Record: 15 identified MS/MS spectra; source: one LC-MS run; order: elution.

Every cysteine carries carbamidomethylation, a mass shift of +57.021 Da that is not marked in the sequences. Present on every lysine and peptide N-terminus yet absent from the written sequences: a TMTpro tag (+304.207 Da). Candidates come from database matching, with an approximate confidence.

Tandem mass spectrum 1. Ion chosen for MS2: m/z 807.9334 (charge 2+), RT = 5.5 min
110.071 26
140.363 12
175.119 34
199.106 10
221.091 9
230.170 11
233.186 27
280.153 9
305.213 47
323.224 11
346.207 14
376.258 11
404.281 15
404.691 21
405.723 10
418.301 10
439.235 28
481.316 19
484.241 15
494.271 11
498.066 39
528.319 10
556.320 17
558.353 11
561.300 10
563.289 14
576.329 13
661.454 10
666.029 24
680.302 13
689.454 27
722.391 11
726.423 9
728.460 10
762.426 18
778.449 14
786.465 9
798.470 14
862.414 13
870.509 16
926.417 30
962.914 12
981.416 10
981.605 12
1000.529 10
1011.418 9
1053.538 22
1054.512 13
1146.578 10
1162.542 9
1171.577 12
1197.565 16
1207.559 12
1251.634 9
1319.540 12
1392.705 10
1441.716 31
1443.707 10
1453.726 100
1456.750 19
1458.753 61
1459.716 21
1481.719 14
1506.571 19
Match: LSALGCQSGYVR - 90%
Backbone bonds with an ion: 4 of 11
Peak assignments: {"305.213": "tag ion", "175.119": "y1", "926.417": "y8", "689.454": "b4", "1197.565": "y11", "563.289": "y5-H2O", "494.271": "y4", "558.353": "b3-H2O", "661.454": "a4", "418.301": "b1", "728.460": "b5-H2O"}

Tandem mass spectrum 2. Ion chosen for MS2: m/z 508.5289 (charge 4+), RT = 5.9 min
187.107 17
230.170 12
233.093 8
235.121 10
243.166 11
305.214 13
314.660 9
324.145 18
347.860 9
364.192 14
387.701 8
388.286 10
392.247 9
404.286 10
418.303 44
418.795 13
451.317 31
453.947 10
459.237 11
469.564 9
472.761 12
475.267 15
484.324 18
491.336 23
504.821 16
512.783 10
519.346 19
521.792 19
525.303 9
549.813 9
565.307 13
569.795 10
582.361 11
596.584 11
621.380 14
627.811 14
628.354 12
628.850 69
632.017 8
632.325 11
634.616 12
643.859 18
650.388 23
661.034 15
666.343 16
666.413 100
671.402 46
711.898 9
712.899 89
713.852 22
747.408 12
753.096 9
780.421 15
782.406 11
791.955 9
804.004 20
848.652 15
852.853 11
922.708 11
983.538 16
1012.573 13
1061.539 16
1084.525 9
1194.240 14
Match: ITMEPNPHWHPVLR - 90%
Backbone bonds with an ion: 7 of 13
Peak assignments: {"418.303": "b1", "650.388": "b3", "519.346": "b2", "484.324": "y4", "621.380": "y5", "305.214": "tag ion", "472.761": "y7²⁺", "512.783": "y8-NH3²⁺", "569.795": "y9-NH3²⁺", "347.860": "y8³⁺"}

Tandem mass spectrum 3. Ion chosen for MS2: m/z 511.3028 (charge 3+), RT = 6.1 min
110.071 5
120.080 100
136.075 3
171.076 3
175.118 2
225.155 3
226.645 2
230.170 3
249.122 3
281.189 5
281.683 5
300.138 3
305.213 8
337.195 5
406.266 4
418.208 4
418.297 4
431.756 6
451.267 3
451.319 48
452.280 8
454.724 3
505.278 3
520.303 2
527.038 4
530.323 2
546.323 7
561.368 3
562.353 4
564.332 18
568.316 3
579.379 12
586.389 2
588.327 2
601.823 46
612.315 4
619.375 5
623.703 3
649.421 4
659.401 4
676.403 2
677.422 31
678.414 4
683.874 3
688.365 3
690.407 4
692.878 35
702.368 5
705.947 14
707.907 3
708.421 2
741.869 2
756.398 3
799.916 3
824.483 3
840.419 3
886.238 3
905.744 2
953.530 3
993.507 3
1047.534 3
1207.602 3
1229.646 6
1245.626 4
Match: TASLFEQK - 99%
Backbone bonds with an ion: 6 of 7
Peak assignments: {"120.080": "immonium F", "451.319": "y1", "677.422": "b4", "564.332": "b3", "579.379": "y2", "305.213": "tag ion", "546.323": "b3-H2O", "281.683": "y2-NH3²⁺", "562.353": "y2-NH3", "690.407": "y3-H2O", "406.266": "b1", "659.401": "b4-H2O", "649.421": "a4", "561.368": "y2-H2O", "824.483": "b5", "953.530": "b6", "708.421": "y3"}

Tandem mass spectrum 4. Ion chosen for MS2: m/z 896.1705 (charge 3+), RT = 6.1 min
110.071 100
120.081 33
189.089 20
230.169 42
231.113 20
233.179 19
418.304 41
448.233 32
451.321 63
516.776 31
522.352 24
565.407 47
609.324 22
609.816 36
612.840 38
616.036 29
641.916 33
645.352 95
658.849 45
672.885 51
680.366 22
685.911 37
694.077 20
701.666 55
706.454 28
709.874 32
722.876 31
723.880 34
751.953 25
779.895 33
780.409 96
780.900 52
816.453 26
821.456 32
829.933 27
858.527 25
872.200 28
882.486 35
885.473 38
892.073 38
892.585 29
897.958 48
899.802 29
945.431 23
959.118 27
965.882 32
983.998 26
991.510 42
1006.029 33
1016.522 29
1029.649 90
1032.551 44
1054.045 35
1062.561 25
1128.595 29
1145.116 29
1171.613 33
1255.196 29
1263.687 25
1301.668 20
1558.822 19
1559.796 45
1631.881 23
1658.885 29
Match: IMRPDDANVAGNVHGGTILK - 90%
Backbone bonds with an ion: 9 of 19
Peak assignments: {"110.071": "immonium H", "1029.649": "y7", "451.321": "y1", "897.958": "b14²⁺", "658.849": "b9²⁺", "1032.551": "b6", "418.304": "b1", "685.911": "y11²⁺", "779.895": "b12²⁺", "516.776": "b6²⁺", "722.876": "b11²⁺", "892.585": "y6", "609.324": "b8²⁺", "1558.822": "b12"}

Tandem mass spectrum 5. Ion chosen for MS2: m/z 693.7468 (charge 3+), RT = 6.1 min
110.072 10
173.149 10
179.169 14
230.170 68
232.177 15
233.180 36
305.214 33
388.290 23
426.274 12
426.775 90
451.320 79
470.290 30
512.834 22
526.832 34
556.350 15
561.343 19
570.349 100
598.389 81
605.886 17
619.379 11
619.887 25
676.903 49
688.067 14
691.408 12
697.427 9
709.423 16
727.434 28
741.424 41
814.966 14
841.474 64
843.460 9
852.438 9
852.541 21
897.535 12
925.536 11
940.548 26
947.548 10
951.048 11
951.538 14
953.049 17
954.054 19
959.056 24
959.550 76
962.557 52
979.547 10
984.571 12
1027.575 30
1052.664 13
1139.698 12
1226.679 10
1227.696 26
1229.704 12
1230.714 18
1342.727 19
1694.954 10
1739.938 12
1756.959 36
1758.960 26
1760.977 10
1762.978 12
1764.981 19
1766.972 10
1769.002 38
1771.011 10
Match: KDSLSVNEFK - 99%
Backbone bonds with an ion: 9 of 9
Peak assignments: {"570.349": "b5²⁺", "426.775": "b2²⁺", "598.389": "y2", "451.320": "y1", "841.474": "y4", "676.903": "b7²⁺", "741.424": "b8²⁺", "526.832": "b4²⁺", "305.214": "tag ion", "1027.575": "y6", "470.290": "b3²⁺", "727.434": "y3", "940.548": "y5", "1227.696": "y8", "619.887": "b6²⁺", "852.541": "b2", "1342.727": "y9", "561.343": "b5-H2O²⁺", "709.423": "y3-H2O", "688.067": "precursor-NH3³⁺", "814.966": "b9²⁺", "1052.664": "b4", "1139.698": "b5"}

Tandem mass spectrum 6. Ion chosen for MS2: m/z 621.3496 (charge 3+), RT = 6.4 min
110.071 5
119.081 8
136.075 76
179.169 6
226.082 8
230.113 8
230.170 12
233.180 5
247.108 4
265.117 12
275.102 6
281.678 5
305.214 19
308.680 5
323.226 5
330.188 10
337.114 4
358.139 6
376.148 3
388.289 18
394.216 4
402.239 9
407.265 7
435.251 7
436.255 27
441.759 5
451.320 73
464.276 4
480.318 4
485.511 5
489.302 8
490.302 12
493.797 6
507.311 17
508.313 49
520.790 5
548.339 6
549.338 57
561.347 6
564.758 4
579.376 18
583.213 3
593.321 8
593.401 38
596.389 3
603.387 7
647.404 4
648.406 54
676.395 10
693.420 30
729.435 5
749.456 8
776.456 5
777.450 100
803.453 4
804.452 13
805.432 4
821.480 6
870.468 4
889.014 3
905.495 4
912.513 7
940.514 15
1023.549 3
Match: MLVEYTQNQK - 99%
Backbone bonds with an ion: 9 of 9
Peak assignments: {"777.450": "b4", "136.075": "immonium Y", "451.320": "y1", "549.338": "b2", "648.406": "b3", "693.420": "y3", "436.255": "b1", "305.214": "tag ion", "579.376": "y2", "940.514": "b5", "804.452": "y4-NH3", "265.117": "internal-YT", "676.395": "y3-NH3", "230.113": "internal-TQ", "749.456": "a4", "912.513": "a5", "821.480": "y4", "281.678": "y2-NH3²⁺", "247.108": "internal-YT-H2O", "905.495": "y5-NH3", "1023.549": "b6-H2O"}

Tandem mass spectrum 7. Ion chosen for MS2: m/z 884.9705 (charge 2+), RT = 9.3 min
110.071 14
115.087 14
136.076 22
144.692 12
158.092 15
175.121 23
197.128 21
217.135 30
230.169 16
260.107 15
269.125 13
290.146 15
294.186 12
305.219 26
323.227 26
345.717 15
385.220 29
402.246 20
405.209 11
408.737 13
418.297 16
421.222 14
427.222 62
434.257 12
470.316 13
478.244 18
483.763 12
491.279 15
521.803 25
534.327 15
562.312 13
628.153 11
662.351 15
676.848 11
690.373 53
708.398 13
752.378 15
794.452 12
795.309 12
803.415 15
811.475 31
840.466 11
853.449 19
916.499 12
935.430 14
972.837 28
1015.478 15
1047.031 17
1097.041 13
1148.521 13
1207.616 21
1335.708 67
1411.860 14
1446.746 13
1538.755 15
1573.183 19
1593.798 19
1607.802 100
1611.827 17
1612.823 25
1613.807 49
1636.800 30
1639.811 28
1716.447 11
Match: EGAQYLMQAAGLGR - 99%
Backbone bonds with an ion: 8 of 13
Peak assignments: {"1335.708": "y13", "690.373": "b4", "385.220": "y4-NH3", "175.121": "y1", "136.076": "immonium Y", "1207.616": "y11", "402.246": "y4", "853.449": "b5", "803.415": "y8", "158.092": "y1-NH3", "534.327": "a3", "491.279": "b2", "562.312": "b3", "916.499": "y9", "434.257": "b1"}

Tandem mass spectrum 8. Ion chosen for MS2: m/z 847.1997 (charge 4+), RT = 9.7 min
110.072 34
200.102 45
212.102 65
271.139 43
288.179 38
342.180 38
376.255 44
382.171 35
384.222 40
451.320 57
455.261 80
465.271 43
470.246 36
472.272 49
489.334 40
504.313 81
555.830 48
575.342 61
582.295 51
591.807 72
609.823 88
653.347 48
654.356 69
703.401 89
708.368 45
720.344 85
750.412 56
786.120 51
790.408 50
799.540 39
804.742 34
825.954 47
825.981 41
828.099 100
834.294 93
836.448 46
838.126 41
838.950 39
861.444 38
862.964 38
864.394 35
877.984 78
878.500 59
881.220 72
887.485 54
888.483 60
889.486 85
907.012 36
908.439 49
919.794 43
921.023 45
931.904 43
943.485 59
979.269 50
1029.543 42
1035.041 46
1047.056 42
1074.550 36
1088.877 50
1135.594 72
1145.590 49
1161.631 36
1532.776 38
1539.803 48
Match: GAAAQGQTQTVAAQAQALAAQAAAAAHAAQAHR - 90%
Backbone bonds with an ion: 11 of 32
Peak assignments: {"703.401": "b5", "504.313": "b3", "575.342": "b4", "888.483": "b7", "790.408": "y7", "1145.590": "y12", "653.347": "y6", "1035.041": "y22²⁺", "708.368": "y15²⁺", "861.444": "y8", "1074.550": "y11", "110.072": "immonium H"}

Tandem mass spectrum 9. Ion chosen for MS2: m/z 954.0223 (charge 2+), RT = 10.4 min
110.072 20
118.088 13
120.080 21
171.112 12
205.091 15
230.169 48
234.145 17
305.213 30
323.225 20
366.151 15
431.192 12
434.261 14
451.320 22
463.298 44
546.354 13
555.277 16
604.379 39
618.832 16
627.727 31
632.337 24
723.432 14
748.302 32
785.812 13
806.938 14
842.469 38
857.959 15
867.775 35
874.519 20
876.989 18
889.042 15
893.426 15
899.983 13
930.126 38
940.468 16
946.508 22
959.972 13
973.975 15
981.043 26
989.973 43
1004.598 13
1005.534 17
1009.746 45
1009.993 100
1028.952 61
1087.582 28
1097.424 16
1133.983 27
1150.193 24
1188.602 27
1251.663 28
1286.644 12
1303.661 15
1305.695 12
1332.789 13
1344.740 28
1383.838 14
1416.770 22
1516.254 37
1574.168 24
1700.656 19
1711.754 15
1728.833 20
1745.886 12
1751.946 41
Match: WIPSNYPITENIR - 90%
Backbone bonds with an ion: 4 of 12
Peak assignments: {"463.298": "a1", "604.379": "b2", "842.469": "y7", "305.213": "tag ion", "1188.602": "y10-H2O", "632.337": "y5", "1005.534": "y8", "1303.661": "y11", "1286.644": "y11-NH3"}

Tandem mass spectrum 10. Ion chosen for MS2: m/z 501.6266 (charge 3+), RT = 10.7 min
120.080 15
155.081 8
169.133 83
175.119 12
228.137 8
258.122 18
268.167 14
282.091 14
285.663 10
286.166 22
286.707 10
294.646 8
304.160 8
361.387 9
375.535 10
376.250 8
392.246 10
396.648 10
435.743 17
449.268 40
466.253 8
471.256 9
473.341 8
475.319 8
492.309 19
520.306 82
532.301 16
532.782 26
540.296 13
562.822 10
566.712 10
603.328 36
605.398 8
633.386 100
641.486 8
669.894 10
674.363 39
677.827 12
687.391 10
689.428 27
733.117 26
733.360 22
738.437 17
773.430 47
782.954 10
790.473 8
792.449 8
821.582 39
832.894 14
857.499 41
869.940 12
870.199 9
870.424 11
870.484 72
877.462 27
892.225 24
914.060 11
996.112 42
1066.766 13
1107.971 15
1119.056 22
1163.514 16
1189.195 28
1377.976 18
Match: SGALPVAWLER - 99%
Backbone bonds with an ion: 9 of 10
Peak assignments: {"633.386": "b4", "520.306": "b3", "870.484": "y7", "773.430": "y6", "449.268": "b2", "674.363": "y5", "603.328": "y4", "492.309": "a3", "435.743": "y7²⁺", "268.167": "internal-PVA", "175.119": "y1", "392.246": "b1", "304.160": "y2", "605.398": "a4"}

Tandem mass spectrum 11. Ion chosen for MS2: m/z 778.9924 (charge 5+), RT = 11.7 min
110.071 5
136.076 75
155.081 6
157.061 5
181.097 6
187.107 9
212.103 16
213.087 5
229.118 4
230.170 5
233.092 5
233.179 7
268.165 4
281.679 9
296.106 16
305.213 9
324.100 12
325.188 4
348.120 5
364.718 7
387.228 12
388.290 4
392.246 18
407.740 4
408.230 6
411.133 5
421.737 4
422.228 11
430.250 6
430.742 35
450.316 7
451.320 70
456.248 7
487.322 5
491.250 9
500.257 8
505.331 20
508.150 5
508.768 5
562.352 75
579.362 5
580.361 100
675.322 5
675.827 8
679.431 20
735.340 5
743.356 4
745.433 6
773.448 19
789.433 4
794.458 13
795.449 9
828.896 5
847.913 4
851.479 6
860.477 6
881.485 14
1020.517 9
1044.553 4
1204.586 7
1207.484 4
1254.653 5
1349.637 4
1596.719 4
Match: SLGPNSCSANGPGLYLIHGPNLYCYSDVEK - 90%
Backbone bonds with an ion: 14 of 29
Peak assignments: {"580.361": "y2", "562.352": "b3", "136.076": "immonium Y", "451.320": "y1", "505.331": "b2", "679.431": "y3", "773.448": "b5", "392.246": "b1", "212.103": "internal-PN", "296.106": "internal-YC-CO", "881.485": "y5", "794.458": "y4", "324.100": "internal-YC", "1020.517": "b7", "305.213": "tag ion", "281.679": "y2-H2O²⁺", "1204.586": "y7", "155.081": "internal-GP", "860.477": "b6", "487.322": "b2-H2O", "675.322": "y8-H2O²⁺", "411.133": "internal-CYS", "110.071": "immonium H", "229.118": "internal-VE", "268.165": "internal-LGP", "1044.553": "y6", "1349.637": "b11", "325.188": "internal-PNL"}

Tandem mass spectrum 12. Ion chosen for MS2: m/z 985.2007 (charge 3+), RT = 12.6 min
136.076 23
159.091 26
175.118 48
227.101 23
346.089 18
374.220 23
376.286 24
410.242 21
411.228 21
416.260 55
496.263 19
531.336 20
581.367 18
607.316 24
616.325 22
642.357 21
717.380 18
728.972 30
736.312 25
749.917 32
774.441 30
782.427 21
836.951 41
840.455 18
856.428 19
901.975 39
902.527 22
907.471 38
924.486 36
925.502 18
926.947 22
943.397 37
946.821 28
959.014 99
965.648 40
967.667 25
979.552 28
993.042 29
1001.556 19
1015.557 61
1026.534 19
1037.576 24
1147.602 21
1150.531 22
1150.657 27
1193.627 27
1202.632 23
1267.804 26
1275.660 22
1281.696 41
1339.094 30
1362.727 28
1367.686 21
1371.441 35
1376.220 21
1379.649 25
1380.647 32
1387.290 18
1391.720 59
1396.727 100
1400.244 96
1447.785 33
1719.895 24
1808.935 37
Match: VQQELSRPGMLEMLLPGQPEAVAR - 90%
Backbone bonds with an ion: 11 of 23
Peak assignments: {"959.014": "b14²⁺", "1015.557": "b15²⁺", "416.260": "y4", "175.118": "y1", "836.951": "b12²⁺", "1281.696": "y12", "907.471": "y9-NH3", "1808.935": "y17", "924.486": "y9", "1150.657": "y11", "376.286": "a1", "1037.576": "y10", "1202.632": "y22-H2O²⁺", "1275.660": "y23²⁺", "902.527": "b5", "1147.602": "y21²⁺", "642.357": "y6", "1026.534": "y19²⁺"}

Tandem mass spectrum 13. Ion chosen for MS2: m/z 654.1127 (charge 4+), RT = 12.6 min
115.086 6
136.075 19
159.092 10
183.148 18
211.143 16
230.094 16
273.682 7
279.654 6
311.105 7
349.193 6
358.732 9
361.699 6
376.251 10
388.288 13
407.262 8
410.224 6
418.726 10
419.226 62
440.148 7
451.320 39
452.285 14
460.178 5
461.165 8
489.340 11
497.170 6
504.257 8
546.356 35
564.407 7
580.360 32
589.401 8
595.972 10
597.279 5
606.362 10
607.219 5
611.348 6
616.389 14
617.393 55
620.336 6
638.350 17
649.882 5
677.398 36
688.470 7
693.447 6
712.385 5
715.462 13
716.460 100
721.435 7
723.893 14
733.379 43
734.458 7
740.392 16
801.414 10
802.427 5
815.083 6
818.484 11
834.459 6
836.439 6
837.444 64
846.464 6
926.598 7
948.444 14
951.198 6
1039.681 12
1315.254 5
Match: AIGAVPLIQGEYM[Oxidation]IPCEK - 99%
Backbone bonds with an ion: 10 of 17
Peak assignments: {"716.460": "b5", "837.444": "y4", "419.226": "y4²⁺", "617.393": "b4", "451.320": "y1", "546.356": "b3", "580.360": "y2", "136.075": "immonium Y", "183.148": "internal-PL-CO", "638.350": "internal-PLIQGE", "740.392": "y3", "211.143": "internal-PL", "452.285": "internal-PLIQ", "1039.681": "b8", "376.251": "b1", "589.401": "a4", "440.148": "internal-EYM[Oxidation]", "311.105": "internal-YM[Oxidation]", "926.598": "b7", "688.470": "a5", "497.170": "internal-GEYM[Oxidation]", "410.224": "y4-H2O²⁺"}

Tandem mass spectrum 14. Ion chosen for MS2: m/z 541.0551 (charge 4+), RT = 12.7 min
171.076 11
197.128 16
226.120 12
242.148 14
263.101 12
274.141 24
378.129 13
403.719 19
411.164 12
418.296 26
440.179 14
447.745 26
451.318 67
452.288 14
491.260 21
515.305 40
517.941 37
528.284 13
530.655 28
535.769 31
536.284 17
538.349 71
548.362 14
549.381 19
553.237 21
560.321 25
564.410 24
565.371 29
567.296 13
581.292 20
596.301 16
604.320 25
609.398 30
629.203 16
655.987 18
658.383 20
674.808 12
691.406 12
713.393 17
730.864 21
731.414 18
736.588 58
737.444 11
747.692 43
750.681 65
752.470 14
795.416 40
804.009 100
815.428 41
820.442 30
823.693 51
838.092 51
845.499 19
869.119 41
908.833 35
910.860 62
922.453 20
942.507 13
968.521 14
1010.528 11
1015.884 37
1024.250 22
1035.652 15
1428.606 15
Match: IFDDVSSGVSQLASK - 90%
Backbone bonds with an ion: 4 of 14
Peak assignments: {"538.349": "y2", "451.318": "y1", "795.416": "b4", "418.296": "b1"}

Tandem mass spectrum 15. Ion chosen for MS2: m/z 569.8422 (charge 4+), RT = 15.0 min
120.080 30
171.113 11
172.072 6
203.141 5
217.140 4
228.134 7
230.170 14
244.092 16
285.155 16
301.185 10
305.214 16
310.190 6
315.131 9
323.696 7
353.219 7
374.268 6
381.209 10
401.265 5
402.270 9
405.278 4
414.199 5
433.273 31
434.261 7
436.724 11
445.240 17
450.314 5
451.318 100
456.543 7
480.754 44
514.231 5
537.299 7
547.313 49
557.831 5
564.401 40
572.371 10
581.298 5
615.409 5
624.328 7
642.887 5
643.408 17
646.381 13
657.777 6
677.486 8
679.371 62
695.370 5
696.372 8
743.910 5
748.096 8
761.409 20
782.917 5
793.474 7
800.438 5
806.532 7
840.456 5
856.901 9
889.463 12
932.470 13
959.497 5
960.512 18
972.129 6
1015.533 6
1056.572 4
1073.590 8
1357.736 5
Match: QNVDQALLNGLELLK - 99%
Backbone bonds with an ion: 12 of 14
Peak assignments: {"451.318": "y1", "547.313": "b2", "564.401": "y2", "433.273": "b1", "761.409": "b4", "960.512": "b6", "305.214": "tag ion", "285.155": "internal-LNG", "646.381": "b3", "889.463": "b5", "315.131": "internal-DQA", "1073.590": "b7", "677.486": "y3", "806.532": "y4", "414.199": "internal-VDQA", "1357.736": "b10", "405.278": "a1", "1056.572": "b7-NH3"}

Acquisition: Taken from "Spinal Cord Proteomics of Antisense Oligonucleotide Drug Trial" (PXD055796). The sample was obtained from Homo sapiens. Experimental condition: run type: fraction series; material: spinal cord tissue; extract: high-pH reversed-phase peptide fraction; fraction: 06. Peptides were produced with trypsin as the protease. Instrument = Orbitrap Astral; fragmentation = HCD.